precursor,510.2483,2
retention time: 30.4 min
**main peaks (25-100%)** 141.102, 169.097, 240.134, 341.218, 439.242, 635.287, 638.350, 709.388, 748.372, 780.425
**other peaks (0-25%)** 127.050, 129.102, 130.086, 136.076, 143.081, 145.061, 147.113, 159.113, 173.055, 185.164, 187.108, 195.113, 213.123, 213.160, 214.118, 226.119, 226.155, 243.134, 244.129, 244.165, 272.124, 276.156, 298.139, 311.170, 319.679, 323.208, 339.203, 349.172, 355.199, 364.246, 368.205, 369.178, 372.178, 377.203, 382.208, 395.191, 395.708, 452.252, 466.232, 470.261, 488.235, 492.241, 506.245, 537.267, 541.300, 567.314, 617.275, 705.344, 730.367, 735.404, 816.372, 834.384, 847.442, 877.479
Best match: GDVIEETEK (99%)
Modified residues: none; Monoisotopic mass: 1018.4819 Da; Bonds covered: 7 of 8; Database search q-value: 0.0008; Protein: Uncharacterized protein LOC113502290 isoform X1 (LOC113502290, A0A7E5WHH4); Residues: 628-636; Organism: Trichoplusia ni; Neutral mass: 1018.482 Da
Ions assigned: {"147.11": "y1 +K", "276.16": "y2 +E", "377.20": "y3 +T", "506.25": "y4 +E", "635.29": "y5 +E", "748.37": "y6 +I", "847.44": "y7 +V", "173.06": "b2 +GD", "272.12": "b3 +V", "129.10": "y1-H2O", "130.09": "y1-NH3", "488.24": "y4-H2O", "617.28": "y5-H2O", "730.37": "y6-H2O", "145.06": "a2", "244.13": "a3"}

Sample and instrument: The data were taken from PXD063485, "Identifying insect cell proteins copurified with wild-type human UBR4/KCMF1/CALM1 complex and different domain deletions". Species sampled: Trichoplusia ni. Sample conditions: strain: High Five cells; material: purified recombinant human UBR4/KCMF1/CALM1 complex with copurified insect proteins; extract: HisTrap affinity and size-exclusion purification. Digestion enzyme: trypsin. Which instrument and fragmentation? Orbitrap Exploris 480 and HCD.